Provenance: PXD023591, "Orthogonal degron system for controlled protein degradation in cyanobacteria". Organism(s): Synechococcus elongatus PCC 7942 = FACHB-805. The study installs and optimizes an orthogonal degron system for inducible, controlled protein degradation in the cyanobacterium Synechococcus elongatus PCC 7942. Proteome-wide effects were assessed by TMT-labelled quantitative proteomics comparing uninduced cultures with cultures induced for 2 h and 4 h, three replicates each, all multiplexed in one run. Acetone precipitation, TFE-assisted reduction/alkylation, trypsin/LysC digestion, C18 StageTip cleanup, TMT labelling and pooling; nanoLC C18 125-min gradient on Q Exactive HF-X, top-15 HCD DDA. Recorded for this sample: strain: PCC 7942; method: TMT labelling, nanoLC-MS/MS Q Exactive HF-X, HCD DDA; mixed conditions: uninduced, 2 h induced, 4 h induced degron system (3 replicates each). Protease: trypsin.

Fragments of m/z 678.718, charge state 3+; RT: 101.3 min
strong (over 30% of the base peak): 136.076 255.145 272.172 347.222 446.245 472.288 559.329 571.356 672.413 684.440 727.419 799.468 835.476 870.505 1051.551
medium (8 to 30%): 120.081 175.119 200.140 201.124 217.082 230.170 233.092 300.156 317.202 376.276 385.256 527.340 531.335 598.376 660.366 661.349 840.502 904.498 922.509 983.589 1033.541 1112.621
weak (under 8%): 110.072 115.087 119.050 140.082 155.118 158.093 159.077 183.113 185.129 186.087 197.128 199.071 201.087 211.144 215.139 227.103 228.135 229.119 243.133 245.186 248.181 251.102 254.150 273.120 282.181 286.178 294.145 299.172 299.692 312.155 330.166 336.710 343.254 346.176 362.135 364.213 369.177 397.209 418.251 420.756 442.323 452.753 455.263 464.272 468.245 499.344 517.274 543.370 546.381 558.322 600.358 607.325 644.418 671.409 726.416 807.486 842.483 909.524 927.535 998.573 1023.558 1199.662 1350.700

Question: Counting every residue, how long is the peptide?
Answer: 16 residues in total.

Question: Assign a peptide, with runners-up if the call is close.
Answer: (tmt)-SEIIYSEIADLVSIPR
Confidence: 99%

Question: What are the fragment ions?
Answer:
136.076,immonium Y
158.093,y1-NH3+
175.119,y1+
183.113,int. SI-H2O
185.129,int. IA
199.071,int. SE-H2O
201.124,int. SI
211.144,int. IP
215.139,int. EI-CO
217.082,int. SE
228.135,y4-NH3++
229.119,int. DL
230.170,intact tag
233.092,int. YS-H2O
243.133,int. EI
251.102,int. YS
255.145,y2-NH3+
272.172,y2+
300.156,int. IAD
312.155,int. SEI-H2O
317.202,b1+
330.166,int. SEI
385.256,y3+
418.251,a2+
446.245,b2+
455.263,y4-NH3+
472.288,y4+
531.335,a3+
559.329,b3+
571.356,y5+
644.418,a4+
672.413,b4+
684.440,y6+
799.468,y7+
807.486,a5+
835.476,b5+
870.505,y8+
904.498,b6-H2O+
922.509,b6+
983.589,y9+
1023.558,a7+
1033.541,b7-H2O+
1051.551,b7+
1112.621,y10+
1199.662,y11+
1350.700,b10+
Apparently also in the isolation window: (tmt)-SPLAELSANLL (2+), giving y2+ 245.186, b3+ 527.340, b4+ 598.376, b5+ 727.419, b6+ 840.502, b7+ 927.535, b8+ 998.573